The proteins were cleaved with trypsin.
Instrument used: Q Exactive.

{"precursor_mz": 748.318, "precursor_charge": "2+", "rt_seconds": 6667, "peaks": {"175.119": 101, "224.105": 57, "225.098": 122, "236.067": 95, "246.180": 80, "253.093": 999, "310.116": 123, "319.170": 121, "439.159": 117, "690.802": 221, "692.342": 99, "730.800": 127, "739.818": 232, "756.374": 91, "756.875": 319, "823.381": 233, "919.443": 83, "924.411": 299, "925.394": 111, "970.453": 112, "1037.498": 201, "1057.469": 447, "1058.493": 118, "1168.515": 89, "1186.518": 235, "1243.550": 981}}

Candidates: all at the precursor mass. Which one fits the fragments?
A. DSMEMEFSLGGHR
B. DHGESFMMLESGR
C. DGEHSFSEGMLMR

Answer: B

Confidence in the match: 99%
Fragment ions: 175.119: y1 | 225.098: a2 | 253.093: b2 | 310.116: b3 | 319.170: y3 | 439.159: b4 | 690.802: y12++ | 692.342: y6 | 739.818: precursor-NH3++ | 823.381: y7 | 970.453: y8 | 1057.469: y9 | 1168.515: y10-H2O | 1186.518: y10 | 1243.550: y11